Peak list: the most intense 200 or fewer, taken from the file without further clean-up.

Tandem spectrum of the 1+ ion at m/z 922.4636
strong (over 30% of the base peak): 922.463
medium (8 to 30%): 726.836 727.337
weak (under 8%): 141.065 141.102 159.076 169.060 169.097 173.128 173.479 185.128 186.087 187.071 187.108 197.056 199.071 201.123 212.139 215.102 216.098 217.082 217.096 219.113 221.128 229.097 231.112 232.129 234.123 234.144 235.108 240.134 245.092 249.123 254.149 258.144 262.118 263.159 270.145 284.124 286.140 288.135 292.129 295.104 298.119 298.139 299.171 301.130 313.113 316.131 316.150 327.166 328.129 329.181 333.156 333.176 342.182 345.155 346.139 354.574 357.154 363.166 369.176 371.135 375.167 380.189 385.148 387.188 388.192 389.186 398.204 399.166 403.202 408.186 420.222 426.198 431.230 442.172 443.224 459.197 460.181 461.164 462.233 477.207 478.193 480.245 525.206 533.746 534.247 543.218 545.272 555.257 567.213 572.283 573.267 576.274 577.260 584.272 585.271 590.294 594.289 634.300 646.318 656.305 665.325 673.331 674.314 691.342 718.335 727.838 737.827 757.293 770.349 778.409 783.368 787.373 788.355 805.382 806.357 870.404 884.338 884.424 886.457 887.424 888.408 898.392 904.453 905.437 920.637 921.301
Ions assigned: y2 = 232.129 | y3 = 333.176 | y4 = 480.245 | y5 = 594.289 | y6 = 665.325 | y7 = 778.409 | b3 = 258.144 | b4 = 329.181 | b5 = 443.224 | b6 = 590.294 | b7 = 691.342 | b8 = 805.382 | y4-H2O = 462.233 | y5-H2O = 576.274 | y5-NH3 = 577.260 | b5-NH3 = 426.198 | b6-H2O = 572.283 | b6-NH3 = 573.267 | b7-H2O = 673.331 | b7-NH3 = 674.314 | b8-H2O = 787.373 | b8-NH3 = 788.355 | p-H2O = 904.453 | p-NH3 = 905.437 | p = 922.463 | internal IAN = 299.171 | internal ANF = 333.156 | internal NFT-H2O = 345.155 | internal NFT = 363.166 | internal NFTN = 477.207
Hits:
- GSIANFTNV, 99%
PTMs: none; Monoisotopic mass: 921.4556 Da; Bond coverage: 7 of 8; From protein: ATP-citrate synthase (ACLY, P53396); Protein's organism: Homo sapiens; Observed mass: 921.456 Da

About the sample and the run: Source species: Homo sapiens. Recorded for this sample: run type: fraction series; strain: SK-N-MC expressing HLA-A*02:01; material: cells; health: Ewing sarcoma; treatment: untreated; extract: HLA class I peptides (bb7.2 immunoprecipitation); fraction: 10. Was there a digestion step? No, the peptides were measured without protease treatment. Instrument for these spectra: Orbitrap Fusion.